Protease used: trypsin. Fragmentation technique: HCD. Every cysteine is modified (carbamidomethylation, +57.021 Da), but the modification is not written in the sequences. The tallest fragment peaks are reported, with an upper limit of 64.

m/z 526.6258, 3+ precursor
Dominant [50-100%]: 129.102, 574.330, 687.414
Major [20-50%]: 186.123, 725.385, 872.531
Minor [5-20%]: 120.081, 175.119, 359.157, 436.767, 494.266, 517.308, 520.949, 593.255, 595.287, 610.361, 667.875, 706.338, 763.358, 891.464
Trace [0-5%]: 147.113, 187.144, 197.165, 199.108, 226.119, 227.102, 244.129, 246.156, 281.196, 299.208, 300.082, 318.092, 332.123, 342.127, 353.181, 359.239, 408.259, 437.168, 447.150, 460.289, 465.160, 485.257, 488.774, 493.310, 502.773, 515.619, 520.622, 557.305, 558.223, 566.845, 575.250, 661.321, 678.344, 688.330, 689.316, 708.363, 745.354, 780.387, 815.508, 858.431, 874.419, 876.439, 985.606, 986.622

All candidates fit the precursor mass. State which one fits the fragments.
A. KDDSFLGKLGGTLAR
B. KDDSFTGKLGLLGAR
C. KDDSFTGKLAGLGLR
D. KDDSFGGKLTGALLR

A
For the b and y ions, the match counts are 24 for A, 11 for B, 10 for C and 10 for D.

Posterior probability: 0.99
Peak labels: 175.119 (y1), 246.156 (y2), 359.239 (y3), 460.289 (y4), 517.308 (y5), 574.330 (y6), 687.414 (y7), 815.508 (y8), 408.259 (y8(2+)), 872.531 (y9), 436.767 (y9(2+)), 985.606 (y10), 493.310 (y10(2+)), 566.845 (y11(2+)), 610.361 (y12(2+)), 667.875 (y13(2+)), 725.385 (y14(2+)), 244.129 (b2), 359.157 (b3), 593.255 (b5), 706.338 (b6), 763.358 (b7), 891.464 (b8), 502.773 (b9(2+)), 557.305 (y6-NH3), 226.119 (b2-H2O), 227.102 (b2-NH3), 342.127 (b3-NH3), 575.250 (b5-H2O), 688.330 (b6-H2O), 689.316 (b6-NH3), 745.354 (b7-H2O), 494.266 (b9-NH3(2+)), 678.344 (a6), 520.622 (precursor-H2O(3+)), 520.949 (precursor-NH3(3+)), 186.123 (internal GK), 299.208 (internal LGK), 300.082 (internal DDS-H2O), 318.092 (internal DDS), 465.160 (internal DDSF), 120.081 (F immonium)